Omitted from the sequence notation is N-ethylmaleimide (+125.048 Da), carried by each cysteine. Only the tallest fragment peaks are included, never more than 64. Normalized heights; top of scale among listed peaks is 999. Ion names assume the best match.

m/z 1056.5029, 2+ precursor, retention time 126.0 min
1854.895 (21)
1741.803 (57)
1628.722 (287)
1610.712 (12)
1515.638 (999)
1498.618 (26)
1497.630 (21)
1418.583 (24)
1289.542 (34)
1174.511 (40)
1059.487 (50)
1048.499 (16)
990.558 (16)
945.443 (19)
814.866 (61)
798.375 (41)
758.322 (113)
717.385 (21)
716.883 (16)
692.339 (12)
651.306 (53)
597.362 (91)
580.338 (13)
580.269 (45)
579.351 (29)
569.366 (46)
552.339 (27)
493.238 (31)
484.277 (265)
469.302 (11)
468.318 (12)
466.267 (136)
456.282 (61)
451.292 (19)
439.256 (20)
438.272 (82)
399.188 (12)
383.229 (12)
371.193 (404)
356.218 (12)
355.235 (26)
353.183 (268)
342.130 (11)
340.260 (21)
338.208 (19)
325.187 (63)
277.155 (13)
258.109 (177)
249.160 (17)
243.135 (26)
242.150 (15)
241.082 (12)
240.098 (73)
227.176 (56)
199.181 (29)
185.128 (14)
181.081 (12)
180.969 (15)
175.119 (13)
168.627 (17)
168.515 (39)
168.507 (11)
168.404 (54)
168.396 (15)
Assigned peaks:
- y(1), 175.119
- y(5), 493.238
- y(6), 580.269
- y(7), 651.306
- y(8), 798.375
- y(9), 945.443
- y(10), 1059.487
- y(11), 1174.511
- y(12), 1289.542
- y(13), 1418.583
- y(14), 1515.638
- y(14)++, 758.322
- y(15), 1628.722
- y(15)++, 814.866
- y(16), 1741.803
- y(17), 1854.895
- b(2), 258.109
- b(3), 371.193
- b(4), 484.277
- b(5), 597.362
- y(14)-H2O, 1497.630
- y(14)-NH3, 1498.618
- y(15)-H2O, 1610.712
- b(2)-H2O, 240.098
- b(2)-NH3, 241.082
- b(3)-H2O, 353.183
- b(4)-H2O, 466.267
- b(5)-H2O, 579.351
- b(5)-NH3, 580.338
- a(4), 456.282
- a(5), 569.366
- internal LI-CO, 199.181
- internal LI, 227.176
- internal QL, 242.150
- internal LIL, 340.260
- internal PED, 342.130
- internal QLI, 355.235
- internal QLIL, 468.318
Ranking:
- EQLILPEDDNFFASGSSSR (99%)
PTMs: none
Precursor mass error: +5.0 ppm
Intensity explained: 86%
Backbone bonds with an ion: 14 of 18
Order not fixed by the main ion series: E1-Q2, G15-S18

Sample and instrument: Sample species: Drosophila melanogaster. The sample: strain: S2R+; material: cells; silac mix: Hakai knockdown (heavy) vs lacZ control knockdown (light), forward. Proteins were cut into peptides with trypsin. Mass spectrometer: Q Exactive Plus. Fragmentation method: HCD.